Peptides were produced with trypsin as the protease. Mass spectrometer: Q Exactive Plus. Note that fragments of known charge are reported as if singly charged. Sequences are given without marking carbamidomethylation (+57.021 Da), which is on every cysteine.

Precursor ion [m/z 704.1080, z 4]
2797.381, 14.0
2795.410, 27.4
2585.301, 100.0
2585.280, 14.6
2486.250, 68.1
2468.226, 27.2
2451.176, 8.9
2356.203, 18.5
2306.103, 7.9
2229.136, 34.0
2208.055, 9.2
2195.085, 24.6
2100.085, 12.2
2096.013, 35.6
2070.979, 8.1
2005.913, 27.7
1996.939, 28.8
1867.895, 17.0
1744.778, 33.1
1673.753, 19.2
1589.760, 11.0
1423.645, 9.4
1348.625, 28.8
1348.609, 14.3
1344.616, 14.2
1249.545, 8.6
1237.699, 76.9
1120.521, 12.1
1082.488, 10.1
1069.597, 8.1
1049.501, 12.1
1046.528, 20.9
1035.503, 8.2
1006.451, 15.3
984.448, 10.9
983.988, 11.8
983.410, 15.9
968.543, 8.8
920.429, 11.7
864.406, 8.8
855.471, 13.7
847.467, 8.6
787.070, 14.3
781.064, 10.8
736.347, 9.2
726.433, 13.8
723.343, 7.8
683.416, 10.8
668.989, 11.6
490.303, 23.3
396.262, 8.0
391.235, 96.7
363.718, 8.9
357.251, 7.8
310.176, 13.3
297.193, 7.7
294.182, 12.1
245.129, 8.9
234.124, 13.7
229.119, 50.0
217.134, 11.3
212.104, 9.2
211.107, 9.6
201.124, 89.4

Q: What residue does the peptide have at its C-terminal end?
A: Lysine, symbol K.

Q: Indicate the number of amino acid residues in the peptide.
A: The peptide has 24 residues.

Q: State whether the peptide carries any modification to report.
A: No, nothing to report.

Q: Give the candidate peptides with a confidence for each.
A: EVVEQEYRDQGKDPATLEHVVPFK (0.99)

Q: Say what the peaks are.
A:
2585.301 y(22)+
391.235 y(3)+
201.124 a(2)+
1237.699 y(11)+
2486.250 y(21)+
229.119 b(2)+
2229.136 y(19)+
2468.226 y(21)-H2O+
490.303 y(4)+
1673.753 b(14)+
726.433 y(6)+
855.471 y(7)+
310.176 b(3)-H2O+
2100.085 y(18)+
294.182 y(2)+
217.134 internal PF-CO
211.107 b(2)-H2O+
245.129 internal PF
363.718 y(6)++
864.406 b(15)-NH3++
968.543 y(8)+
1035.503 b(18)-H2O++
2070.979 b(18)-NH3+
1069.597 y(9)+
2306.103 b(20)-H2O+

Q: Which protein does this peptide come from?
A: Glucose-6-phosphate isomerase (pgi, A0A0M9IGD9), residues 438 to 461.

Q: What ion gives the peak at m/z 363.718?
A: What appears at m/z 363.718 is y(6)++, namely the last 6 residues (HVVPFK), charge 2+.